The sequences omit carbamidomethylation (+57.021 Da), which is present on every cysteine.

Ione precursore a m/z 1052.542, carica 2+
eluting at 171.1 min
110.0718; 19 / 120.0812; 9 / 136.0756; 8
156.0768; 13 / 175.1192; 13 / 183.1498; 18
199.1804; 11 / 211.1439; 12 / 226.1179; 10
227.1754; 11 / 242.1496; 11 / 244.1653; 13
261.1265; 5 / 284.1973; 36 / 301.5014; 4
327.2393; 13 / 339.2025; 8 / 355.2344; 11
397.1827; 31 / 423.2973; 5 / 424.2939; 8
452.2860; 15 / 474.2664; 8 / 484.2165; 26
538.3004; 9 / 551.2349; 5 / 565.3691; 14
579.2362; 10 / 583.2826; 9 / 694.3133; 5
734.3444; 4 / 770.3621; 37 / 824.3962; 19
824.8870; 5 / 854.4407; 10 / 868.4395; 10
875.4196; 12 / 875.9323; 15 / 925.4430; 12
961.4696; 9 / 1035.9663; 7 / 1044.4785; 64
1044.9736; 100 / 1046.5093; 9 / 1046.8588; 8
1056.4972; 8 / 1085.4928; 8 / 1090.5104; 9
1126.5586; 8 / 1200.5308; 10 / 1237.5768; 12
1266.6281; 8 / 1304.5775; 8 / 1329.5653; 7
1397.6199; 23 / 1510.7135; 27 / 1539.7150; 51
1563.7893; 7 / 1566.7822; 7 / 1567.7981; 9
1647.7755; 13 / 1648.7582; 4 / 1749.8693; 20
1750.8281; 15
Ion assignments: 1539.7150 [y14] | 770.3621 [y14++] | 284.1973 [b3] | 397.1827 [y4] | 484.2165 [y5] | 1749.8693 [y16] | 110.0718 [imm. H] | 452.2860 [b5] | 565.3691 [b6] | 327.2393 [a4] | 156.0768 [y1] | 875.4196 [y16++] | 242.1496 [internal LGA] | 355.2344 [b4] | 199.1804 [a2] | 227.1754 [b2] | 1200.5308 [y11] | 226.1179 [internal GAP] | 583.2826 [y6] | 424.2939 [a5] | 1085.4928 [y10] | 339.2025 [internal LGAP] | 1329.5653 [y12] | 694.3133 [y7-NH3]
Possible peptides:
  LLGAPLPLEDCTLQVSPSGH, firm
Modifications: only the fixed ones
Chemical formula: C92H150N24O30S
Calculated monoisotopic mass: 2103.0670 Da
Explained intensity: 42%
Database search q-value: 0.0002
Peptide ends: one end was not made by the enzyme

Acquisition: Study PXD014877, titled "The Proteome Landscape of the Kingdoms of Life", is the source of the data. Sample details: organism: Gallus gallus; fraction: high-pH fraction 7. Enzyme used for proteolysis: trypsin. Mass spectrometer: Q Exactive. Fragmentation method: HCD.